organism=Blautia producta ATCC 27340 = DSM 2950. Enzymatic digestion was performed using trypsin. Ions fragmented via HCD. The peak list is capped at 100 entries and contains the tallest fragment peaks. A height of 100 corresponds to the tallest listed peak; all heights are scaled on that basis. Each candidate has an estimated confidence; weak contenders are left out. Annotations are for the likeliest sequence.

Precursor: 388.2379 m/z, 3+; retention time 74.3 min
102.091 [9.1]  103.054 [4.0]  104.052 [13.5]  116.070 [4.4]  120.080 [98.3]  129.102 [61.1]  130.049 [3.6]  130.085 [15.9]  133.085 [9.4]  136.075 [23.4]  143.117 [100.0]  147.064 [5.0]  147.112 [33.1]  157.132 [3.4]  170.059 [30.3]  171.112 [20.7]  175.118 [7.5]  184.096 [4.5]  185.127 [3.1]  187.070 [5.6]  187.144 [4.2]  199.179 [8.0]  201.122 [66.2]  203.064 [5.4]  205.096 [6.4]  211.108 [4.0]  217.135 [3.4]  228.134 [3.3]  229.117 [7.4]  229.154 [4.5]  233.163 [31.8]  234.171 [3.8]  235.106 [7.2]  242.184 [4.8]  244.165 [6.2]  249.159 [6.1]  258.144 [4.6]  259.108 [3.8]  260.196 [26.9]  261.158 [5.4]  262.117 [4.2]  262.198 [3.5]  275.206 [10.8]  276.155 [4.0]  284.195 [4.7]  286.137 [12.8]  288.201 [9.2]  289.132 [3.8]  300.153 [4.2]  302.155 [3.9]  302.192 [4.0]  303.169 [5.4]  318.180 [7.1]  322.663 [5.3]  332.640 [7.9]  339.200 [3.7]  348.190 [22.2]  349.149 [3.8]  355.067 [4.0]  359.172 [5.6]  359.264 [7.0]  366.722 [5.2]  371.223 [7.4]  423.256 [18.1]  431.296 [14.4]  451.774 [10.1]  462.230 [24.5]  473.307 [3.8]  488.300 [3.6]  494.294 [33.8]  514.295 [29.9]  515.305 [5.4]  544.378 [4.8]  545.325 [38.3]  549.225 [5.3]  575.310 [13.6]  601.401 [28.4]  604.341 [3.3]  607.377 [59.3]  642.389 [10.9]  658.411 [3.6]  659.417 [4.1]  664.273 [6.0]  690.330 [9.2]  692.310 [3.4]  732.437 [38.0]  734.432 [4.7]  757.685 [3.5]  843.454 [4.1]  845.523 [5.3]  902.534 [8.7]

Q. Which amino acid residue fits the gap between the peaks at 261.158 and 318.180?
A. A difference of 57.022 is observed; it matches glycine (G), residue mass 57.021.

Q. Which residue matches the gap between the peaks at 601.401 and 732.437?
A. They sit 131.036 apart, and that matches methionine (M) (residue mass 131.040).

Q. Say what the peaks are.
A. 147.112 -> y1; 275.206 -> y2; 431.296 -> y4; 544.378 -> y5; 601.401 -> y6; 732.437 -> y7; 366.722 -> y7++; 845.523 -> y8; 902.534 -> y9; 451.774 -> y9++; 261.158 -> b2; 318.180 -> b3; 129.102 -> y1-H2O; 130.085 -> y1-NH3; 233.163 -> a2; 228.134 -> internal GLG; 359.172 -> internal GIMG; 104.052 -> immonium M; 120.080 -> immonium F

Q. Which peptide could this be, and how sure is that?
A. IFGIMGLGVKK
Certainty: confident

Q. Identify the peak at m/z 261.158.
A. m/z 261.158 is b2: the first 2 residues (IF), charge 1+.

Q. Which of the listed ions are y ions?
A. y1, y2, y4, y5, y6, y7, y8 and y9.